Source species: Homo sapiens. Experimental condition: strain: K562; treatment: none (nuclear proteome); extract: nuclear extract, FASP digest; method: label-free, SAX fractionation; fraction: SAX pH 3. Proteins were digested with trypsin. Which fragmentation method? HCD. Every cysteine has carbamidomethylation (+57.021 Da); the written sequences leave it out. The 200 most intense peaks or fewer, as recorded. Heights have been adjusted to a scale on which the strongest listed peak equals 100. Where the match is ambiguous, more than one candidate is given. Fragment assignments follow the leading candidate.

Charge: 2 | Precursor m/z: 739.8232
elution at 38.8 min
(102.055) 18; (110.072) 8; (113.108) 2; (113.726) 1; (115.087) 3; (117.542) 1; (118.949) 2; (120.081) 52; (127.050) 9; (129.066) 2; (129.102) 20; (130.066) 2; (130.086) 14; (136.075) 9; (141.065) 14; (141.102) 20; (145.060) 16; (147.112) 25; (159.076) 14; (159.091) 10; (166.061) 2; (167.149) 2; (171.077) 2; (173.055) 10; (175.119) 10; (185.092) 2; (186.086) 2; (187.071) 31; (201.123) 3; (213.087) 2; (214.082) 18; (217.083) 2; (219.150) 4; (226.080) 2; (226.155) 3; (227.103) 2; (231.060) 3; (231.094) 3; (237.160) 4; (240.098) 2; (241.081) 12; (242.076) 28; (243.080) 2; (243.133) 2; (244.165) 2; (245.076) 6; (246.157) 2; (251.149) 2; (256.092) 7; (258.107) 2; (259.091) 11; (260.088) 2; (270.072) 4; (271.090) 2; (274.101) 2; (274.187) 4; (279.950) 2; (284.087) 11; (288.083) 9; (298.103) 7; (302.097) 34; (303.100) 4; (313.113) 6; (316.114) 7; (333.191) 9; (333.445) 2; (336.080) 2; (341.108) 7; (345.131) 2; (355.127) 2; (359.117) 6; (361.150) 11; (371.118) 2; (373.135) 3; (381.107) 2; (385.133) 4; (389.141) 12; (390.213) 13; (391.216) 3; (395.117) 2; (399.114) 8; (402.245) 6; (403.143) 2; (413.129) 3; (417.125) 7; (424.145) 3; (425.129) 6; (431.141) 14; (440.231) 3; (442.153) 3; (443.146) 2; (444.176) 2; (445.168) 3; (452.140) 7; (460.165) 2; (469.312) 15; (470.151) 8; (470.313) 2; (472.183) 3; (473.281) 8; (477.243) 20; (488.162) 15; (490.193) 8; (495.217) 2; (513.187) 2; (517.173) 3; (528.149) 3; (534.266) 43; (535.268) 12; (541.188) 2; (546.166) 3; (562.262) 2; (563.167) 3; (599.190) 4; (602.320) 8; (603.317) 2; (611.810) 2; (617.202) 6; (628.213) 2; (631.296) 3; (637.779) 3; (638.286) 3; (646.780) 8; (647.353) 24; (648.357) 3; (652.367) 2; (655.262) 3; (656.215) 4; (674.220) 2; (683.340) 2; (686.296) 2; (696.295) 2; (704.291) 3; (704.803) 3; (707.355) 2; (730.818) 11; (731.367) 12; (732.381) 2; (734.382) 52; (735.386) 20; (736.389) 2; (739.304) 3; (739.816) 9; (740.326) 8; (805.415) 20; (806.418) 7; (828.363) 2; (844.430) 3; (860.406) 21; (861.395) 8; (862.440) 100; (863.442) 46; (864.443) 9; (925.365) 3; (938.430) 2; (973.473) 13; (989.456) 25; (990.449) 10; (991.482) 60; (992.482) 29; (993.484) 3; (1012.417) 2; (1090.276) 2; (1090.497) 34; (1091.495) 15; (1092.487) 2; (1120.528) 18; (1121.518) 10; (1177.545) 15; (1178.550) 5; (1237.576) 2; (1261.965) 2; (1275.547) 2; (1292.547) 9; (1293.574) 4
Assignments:
y(1) 147.112
y(2) 333.191
y(3) 390.213
y(4) 477.243
y(5) 534.266
y(6) 647.353
y(7) 734.382
y(8) 805.415
y(9) 862.440
y(10) 991.482
y(11) 1120.528
y(12) 1177.545
b(2) 187.071
b(3) 302.097
b(4) 359.117
b(5) 488.162
b(6) 617.202
b(7) 674.220
y(1)-H2O 129.102
y(1)-NH3 130.086
y(9)-H2O 844.430
y(10)-H2O 973.473
y(13)-NH3 1275.547
y(13)-H2O 2+ 637.779
b(3)-H2O 284.087
b(4)-H2O 341.108
b(5)-H2O 470.151
b(6)-H2O 599.190
b(7)-H2O 656.215
a(2) 159.076
a(3) 274.101
a(5) 460.165
precursor-H2O 2+ 730.818
precursor 2+ 739.816
int. GS-H2O 127.050
int. GA 129.066
int. GS 145.060
int. N[Deamidated]G 173.055
int. SL 201.123
int. DN[Deamidated] 231.060
int. EGA-H2O 240.098
int. EE-H2O 241.081
int. EGA 258.107
int. EE 259.091
int. DN[Deamidated]G 288.083
int. GEE-H2O 298.103
int. GEE 316.114
int. GEEG 373.135
int. DN[Deamidated]GE 417.125
int. N[Deamidated]GEE 431.141
E immonium 102.055
W immonium 159.091
b(3) M+1 303.100
y(3) M+1 391.216
y(5) M+1 535.268
y(13)-H2O 2+ M+1 638.286
y(6) M+1 648.357
y(7) M+1 735.386
y(7) M+2 736.389
y(8) M+1 806.418
y(9) M+1 863.442
y(9) M+2 864.443
y(10) M+1 992.482
y(10) M+2 993.484
y(12) M+1 1178.550
Sequence: ADN[Deamidated]GEEGASLGSGWK (prob. 99%)
Mods: deamidation on N3
Formula: C61H91N17O26
Calculated mass: 1477.6321 Da
Intensity explained: 60%
Backbone bonds with an ion: 13 of 14
Protein match: F-box/LRR-repeat protein 19 (FBXL19, Q6PCT2)
Residues: 167-181
Protein's organism: Homo sapiens
Measured neutral mass: 1477.632 Da